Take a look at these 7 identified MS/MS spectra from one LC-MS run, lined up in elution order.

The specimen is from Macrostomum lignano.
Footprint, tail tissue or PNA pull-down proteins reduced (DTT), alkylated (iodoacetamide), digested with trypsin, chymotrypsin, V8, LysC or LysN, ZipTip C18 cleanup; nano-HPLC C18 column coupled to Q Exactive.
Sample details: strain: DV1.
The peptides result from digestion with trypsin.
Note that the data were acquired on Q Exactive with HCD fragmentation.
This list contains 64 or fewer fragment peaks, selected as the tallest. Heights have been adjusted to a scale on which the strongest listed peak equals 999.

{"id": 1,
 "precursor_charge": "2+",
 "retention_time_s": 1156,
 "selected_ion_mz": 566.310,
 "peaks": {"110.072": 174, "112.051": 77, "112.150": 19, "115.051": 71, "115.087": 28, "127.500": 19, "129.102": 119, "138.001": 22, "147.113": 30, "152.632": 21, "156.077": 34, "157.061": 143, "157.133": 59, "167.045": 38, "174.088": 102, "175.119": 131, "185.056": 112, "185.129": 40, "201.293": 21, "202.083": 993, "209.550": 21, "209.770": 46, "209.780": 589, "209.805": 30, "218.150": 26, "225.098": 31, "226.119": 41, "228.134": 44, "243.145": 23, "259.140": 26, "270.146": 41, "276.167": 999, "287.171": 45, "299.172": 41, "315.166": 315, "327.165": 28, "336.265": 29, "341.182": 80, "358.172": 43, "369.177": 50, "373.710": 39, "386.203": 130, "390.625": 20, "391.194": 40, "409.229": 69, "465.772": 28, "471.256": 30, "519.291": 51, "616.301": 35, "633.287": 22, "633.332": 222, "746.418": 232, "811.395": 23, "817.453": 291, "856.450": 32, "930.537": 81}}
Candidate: SNLAINKDTR, 99%
Peak labels:
175.119: y1
276.167: y2
391.194: y3
519.291: y4
633.332: y5
746.418: y6
373.710: y6²⁺
817.453: y7
409.229: y7²⁺
930.537: y8
465.772: y8²⁺
202.083: b2
315.166: b3
386.203: b4
856.450: b8
259.140: y2-NH3
616.301: y5-NH3
185.056: b2-NH3
369.177: b4-NH3
174.088: a2
287.171: a3
157.133: LA-CO internal
185.129: LA internal
228.134: NL internal
243.145: NK internal
299.172: NLA internal
358.172: NKD internal
471.256: INKD internal

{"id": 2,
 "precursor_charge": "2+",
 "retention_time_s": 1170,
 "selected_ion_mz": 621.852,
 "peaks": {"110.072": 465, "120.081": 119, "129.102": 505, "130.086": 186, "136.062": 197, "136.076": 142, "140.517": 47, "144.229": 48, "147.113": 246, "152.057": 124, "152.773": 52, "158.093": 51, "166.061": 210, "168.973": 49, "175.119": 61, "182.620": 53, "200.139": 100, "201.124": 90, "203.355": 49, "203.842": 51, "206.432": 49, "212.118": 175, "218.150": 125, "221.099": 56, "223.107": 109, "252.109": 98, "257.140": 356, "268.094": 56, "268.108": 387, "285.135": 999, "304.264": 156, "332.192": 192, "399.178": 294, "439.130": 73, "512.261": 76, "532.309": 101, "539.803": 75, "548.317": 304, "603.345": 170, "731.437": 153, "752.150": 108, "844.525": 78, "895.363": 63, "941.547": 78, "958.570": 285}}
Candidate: FHNLKATVNAK, 99%
Peak labels:
147.113: y1
218.150: y2
332.192: y3
532.309: y5
603.345: y6
731.437: y7
844.525: y8
958.570: y9
548.317: y10²⁺
285.135: b2
399.178: b3
512.261: b4
129.102: y1-H2O
130.086: y1-NH3
200.139: y2-H2O
201.124: y2-NH3
941.547: y9-NH3
257.140: a2
252.109: HN internal
110.072: imm. H
120.081: imm. F

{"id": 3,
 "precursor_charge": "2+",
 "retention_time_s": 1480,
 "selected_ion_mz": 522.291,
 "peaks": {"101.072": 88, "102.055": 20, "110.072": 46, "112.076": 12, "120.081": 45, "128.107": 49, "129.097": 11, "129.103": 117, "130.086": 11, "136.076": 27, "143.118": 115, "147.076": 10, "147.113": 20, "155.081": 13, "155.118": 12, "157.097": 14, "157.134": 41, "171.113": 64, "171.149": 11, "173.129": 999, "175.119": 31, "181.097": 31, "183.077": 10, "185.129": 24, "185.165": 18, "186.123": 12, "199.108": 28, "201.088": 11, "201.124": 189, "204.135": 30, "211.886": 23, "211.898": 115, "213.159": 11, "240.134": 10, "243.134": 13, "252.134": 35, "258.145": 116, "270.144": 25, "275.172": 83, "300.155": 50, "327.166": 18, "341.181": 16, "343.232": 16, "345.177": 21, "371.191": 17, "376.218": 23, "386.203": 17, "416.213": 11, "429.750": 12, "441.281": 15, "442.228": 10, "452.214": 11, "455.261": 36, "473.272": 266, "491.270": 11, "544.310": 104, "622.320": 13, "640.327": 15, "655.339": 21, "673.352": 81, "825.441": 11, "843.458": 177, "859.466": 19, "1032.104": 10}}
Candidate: TVGIEAPTAGK, 99%
Peak labels:
147.113: y1
204.135: y2
275.172: y3
376.218: y4
473.272: y5
544.310: y6
673.352: y7
843.458: y9
201.124: b2
258.145: b3
129.103: y1-H2O
130.086: y1-NH3
186.123: y2-H2O
455.261: y5-H2O
655.339: y7-H2O
825.441: y9-H2O
240.134: b3-H2O
173.129: a2
143.118: GI-CO internal
157.097: VG internal
171.113: GI internal
181.097: PT-H2O internal
183.077: EA-H2O internal
199.108: PT internal
201.088: EA internal
243.134: IE internal
252.134: APT-H2O internal
270.144: APT internal
300.155: GIE internal
327.166: PTAG internal
341.181: APTA internal
371.191: GIEA internal
102.055: imm. E

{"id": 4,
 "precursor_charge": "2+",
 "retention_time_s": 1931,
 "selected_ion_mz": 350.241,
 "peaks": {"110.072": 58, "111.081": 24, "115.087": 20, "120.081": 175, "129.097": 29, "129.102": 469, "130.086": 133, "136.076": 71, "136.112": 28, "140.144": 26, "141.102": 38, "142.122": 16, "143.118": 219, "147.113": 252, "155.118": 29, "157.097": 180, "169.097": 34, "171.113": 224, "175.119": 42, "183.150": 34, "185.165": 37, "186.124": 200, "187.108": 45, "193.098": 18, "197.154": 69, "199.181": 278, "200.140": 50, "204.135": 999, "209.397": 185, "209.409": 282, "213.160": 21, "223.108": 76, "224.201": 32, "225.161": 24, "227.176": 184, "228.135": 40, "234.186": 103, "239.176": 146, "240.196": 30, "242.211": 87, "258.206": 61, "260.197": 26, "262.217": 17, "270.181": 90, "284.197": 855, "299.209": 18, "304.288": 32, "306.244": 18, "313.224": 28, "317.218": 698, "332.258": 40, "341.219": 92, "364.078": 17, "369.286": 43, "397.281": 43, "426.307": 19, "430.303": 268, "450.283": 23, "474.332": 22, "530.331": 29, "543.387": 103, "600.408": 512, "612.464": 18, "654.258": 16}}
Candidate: VGLLIGK, 99%
Peak labels:
147.113: y1
204.135: y2
317.218: y3
430.303: y4
543.387: y5
600.408: y6
157.097: b2
270.181: b3
130.086: y1-NH3
186.124: y2-H2O
187.108: y2-NH3
299.209: y3-H2O
129.102: a2
143.118: GL-CO internal
171.113: GL internal
199.181: LL-CO internal
227.176: LL internal
284.197: GLL internal
397.281: GLLI internal

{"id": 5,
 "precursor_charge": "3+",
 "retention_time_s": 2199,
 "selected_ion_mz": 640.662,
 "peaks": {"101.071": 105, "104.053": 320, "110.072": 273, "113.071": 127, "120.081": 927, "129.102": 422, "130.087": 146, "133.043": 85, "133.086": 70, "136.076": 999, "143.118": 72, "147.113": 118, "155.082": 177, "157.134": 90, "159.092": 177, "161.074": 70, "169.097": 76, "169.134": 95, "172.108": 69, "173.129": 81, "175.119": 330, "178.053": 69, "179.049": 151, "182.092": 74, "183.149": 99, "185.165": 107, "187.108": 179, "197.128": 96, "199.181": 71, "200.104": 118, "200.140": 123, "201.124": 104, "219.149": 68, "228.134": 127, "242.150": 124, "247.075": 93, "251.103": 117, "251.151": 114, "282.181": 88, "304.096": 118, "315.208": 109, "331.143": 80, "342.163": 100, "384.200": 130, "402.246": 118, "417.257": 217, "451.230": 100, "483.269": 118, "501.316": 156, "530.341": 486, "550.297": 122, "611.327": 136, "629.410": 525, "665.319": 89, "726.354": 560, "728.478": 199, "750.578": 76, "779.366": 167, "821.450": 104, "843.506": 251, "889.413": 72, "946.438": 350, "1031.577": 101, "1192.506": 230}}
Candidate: [+42.0106]-ANRVQDYGMDVVINRK, 99%
Peak labels:
147.113: y1
417.257: y3
530.341: y4
629.410: y5
315.208: y5²⁺
728.478: y6
843.506: y7
384.200: b3
483.269: b4
611.327: b5
726.354: b6
889.413: b7
946.438: b8
1192.506: b10
129.102: y1-H2O
130.087: y1-NH3
200.104: a2
200.140: VQ-CO internal
228.134: VQ internal
247.075: MD internal
304.096: GMD internal
101.071: imm. Q
104.053: imm. M
136.076: imm. Y

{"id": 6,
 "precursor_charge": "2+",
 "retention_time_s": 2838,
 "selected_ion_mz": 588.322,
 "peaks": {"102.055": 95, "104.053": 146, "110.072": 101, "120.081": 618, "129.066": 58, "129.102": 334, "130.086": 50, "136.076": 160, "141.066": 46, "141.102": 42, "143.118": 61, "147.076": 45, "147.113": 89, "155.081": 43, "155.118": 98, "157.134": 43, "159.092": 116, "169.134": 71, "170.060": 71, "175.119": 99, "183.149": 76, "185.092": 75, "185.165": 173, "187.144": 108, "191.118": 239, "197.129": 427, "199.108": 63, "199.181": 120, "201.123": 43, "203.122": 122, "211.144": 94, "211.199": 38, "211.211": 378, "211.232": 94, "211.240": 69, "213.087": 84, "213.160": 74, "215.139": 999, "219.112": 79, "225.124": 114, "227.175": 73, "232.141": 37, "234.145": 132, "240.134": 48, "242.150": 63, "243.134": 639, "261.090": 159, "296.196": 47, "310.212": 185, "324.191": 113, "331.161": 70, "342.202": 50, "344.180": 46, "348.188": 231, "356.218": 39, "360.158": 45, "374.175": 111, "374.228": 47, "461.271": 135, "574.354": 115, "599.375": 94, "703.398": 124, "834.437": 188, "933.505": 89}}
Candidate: ELVMELLNSK, 99%
Peak labels:
147.113: y1
234.145: y2
348.188: y3
461.271: y4
574.354: y5
703.398: y6
834.437: y7
933.505: y8
243.134: b2
342.202: b3
129.102: y1-H2O
130.086: y1-NH3
331.161: y3-NH3
225.124: b2-H2O
324.191: b3-H2O
102.055: a1
215.139: a2
356.218: ELL internal
360.158: VME internal
374.175: MEL internal
104.053: imm. M

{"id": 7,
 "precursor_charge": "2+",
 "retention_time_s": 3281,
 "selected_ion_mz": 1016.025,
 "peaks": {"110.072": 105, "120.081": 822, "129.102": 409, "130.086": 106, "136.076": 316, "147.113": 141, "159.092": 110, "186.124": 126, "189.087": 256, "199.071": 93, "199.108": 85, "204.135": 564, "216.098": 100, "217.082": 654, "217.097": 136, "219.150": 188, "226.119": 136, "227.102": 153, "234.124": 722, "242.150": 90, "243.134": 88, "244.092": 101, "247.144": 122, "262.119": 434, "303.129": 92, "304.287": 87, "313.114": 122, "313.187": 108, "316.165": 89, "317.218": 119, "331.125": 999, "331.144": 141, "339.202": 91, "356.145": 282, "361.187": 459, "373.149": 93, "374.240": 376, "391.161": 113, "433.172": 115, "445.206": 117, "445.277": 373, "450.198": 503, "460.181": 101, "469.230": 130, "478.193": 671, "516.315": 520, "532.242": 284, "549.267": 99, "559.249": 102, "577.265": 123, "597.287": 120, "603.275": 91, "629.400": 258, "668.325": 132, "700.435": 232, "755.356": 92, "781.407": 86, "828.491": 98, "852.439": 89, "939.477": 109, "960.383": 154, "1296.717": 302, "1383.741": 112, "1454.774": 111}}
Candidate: SENFVASPEELQALAAGIGK, 99%
Peak labels:
147.113: y1
204.135: y2
317.218: y3
374.240: y4
445.277: y5
516.315: y6
629.400: y7
700.435: y8
828.491: y9
1296.717: y13
1383.741: y14
1454.774: y15
217.082: b2
331.125: b3
478.193: b4
577.265: b5
129.102: y1-H2O
130.086: y1-NH3
186.124: y2-H2O
199.071: b2-H2O
313.114: b3-H2O
460.181: b4-H2O
559.249: b5-H2O
189.087: a2
303.129: a3
450.198: a4
549.267: a5
199.108: PE-CO internal
216.098: EN-CO internal
219.150: FV-CO internal
227.102: PE internal
234.124: NF-CO internal
242.150: LQ internal
243.134: EL internal
244.092: EN internal
247.144: FV internal
262.119: NF internal
313.187: LQA internal
356.145: PEE internal
361.187: NFV internal
373.149: ENF-H2O internal
391.161: ENF internal
469.230: PEEL internal
597.287: PEELQ internal
668.325: PEELQA internal
120.081: imm. F